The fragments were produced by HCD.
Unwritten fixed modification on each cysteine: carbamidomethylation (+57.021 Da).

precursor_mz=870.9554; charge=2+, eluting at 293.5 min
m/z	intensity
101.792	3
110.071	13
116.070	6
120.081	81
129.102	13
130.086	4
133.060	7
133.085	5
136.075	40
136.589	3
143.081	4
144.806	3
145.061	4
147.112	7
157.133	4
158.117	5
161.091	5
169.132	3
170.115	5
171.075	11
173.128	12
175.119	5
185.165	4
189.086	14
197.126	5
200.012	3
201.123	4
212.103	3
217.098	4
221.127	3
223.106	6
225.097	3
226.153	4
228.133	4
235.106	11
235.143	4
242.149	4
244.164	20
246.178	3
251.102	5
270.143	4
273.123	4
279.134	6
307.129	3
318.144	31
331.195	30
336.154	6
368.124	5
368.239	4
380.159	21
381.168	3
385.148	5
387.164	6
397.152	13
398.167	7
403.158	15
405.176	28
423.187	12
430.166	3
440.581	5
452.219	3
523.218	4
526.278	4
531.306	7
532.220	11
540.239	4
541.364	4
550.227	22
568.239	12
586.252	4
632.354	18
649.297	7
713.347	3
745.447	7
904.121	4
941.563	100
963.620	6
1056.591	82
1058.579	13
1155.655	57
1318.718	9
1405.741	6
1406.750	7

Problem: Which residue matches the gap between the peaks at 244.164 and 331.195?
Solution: Taking the difference yields 87.031, in agreement with serine (S), residue mass 87.032.

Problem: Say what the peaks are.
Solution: 147.112 [y(1) +K], 244.164 [y(2) +P], 331.195 [y(3) +S], 531.306 [y(5) +SI], 632.354 [y(6) +T], 745.447 [y(7) +I], 941.563 [y(9) +PV], 1056.591 [y(10) +D], 1155.655 [y(11) +V], 1318.718 [y(12) +Y], 1405.741 [y(13) +S], 189.086 [b(2) +ST], 336.154 [b(3) +F], 423.187 [b(4) +S], 586.252 [b(5) +Y], 129.102 [y(1)-H2O], 130.086 [y(1)-NH3], 226.153 [y(2)-H2O], 171.075 [b(2)-H2O], 318.144 [b(3)-H2O], 405.176 [b(4)-H2O], 568.239 [b(5)-H2O], 161.091 [a(2)], 169.132 [int. PV-CO], 173.128 [int. SI-CO], 197.126 [int. PV], 201.123 [int. SI], 217.098 [int. FS-H2O], 223.106 [int. SY-CO], 235.106 [int. FS], 251.102 [int. SY], 380.159 [int. FSY-H2O], 398.167 [int. FSY], 120.081 [Imm-F], 136.075 [Imm-Y], 1406.750 [y(13) iso1]

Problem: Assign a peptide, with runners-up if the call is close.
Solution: STFSYVDPVITSISPK (0.99)

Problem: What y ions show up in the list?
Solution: y1, y2, y3, y5, y6, y7, y9, y10, y11, y12 and y13.

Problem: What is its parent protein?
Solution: Hepatocyte growth factor receptor (MET, P08581), residues 650 to 665.

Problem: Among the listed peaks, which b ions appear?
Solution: b2, b3, b4 and b5.